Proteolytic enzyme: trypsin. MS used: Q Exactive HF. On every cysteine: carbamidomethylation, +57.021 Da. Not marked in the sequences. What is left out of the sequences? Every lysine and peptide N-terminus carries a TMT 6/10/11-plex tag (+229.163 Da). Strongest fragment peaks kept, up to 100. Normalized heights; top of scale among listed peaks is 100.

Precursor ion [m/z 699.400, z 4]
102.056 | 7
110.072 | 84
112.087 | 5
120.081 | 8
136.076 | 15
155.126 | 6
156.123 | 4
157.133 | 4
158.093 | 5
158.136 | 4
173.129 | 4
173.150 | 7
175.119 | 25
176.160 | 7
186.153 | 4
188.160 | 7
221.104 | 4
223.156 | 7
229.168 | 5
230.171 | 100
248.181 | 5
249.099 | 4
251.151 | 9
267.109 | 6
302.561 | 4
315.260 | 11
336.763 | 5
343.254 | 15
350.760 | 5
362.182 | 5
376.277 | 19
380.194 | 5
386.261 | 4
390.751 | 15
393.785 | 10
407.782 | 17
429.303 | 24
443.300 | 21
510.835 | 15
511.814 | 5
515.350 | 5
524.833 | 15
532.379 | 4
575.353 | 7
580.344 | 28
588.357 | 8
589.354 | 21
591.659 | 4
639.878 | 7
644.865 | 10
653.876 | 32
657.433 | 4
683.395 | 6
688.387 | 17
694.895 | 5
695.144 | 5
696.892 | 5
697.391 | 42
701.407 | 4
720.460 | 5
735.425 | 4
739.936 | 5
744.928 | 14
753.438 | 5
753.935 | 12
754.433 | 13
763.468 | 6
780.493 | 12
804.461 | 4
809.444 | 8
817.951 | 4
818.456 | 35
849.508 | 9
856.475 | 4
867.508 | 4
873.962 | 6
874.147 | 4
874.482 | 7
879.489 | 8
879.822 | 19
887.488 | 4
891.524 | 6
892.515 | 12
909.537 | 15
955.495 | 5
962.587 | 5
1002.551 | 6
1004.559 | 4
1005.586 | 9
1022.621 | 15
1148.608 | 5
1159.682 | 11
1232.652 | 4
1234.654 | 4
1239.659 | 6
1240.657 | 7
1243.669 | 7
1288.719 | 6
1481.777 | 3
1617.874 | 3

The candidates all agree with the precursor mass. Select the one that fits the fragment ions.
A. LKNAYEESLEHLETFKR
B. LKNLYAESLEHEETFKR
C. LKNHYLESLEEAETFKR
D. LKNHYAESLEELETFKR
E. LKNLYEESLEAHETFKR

The answer is A, LKNAYEESLEHLETFKR.

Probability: 99%
Marked peaks: 102.06 [Imm-E], 110.07 [Imm-H], 112.09 [Imm-R-NH3], 120.08 [Imm-F], 136.08 [Imm-Y], 158.09 [y1-NH3], 175.12 [y1], 223.16 [int. HL-CO], 230.17 [tag ion], 249.10 [int. EH-H2O], 251.15 [int. HL], 267.11 [int. EH], 315.26 [a1], 343.25 [b1], 350.76 [b2²⁺], 362.18 [int. LEH-H2O], 380.19 [int. LEH], 390.75 [y4²⁺], 407.78 [b3²⁺], 443.30 [b4²⁺], 511.81 [y6²⁺], 515.35 [y2-NH3], 524.83 [b5²⁺], 532.38 [y2], 580.34 [y7²⁺], 589.35 [b6²⁺], 591.66 [b11³⁺], 644.87 [y8²⁺], 653.88 [b7²⁺], 688.39 [b8-H2O²⁺], 694.90 [parent-H2O⁴⁺], 695.14 [parent-NH3⁴⁺], 697.39 [b8²⁺], 701.41 [y9²⁺], 735.43 [int. ETFK], 744.93 [y10²⁺], 753.94 [b9²⁺], 754.43 [b9²⁺+i], 763.47 [y4-NH3], 780.49 [y4], 809.44 [y11²⁺], 818.46 [b10²⁺], 873.96 [y12²⁺], 891.52 [y5-H2O], 892.52 [y5-NH3], 909.54 [y5], 955.50 [y13²⁺], 1005.59 [y6-NH3], 1022.62 [y6], 1159.68 [y7], 1288.72 [y8], 1617.87 [y11]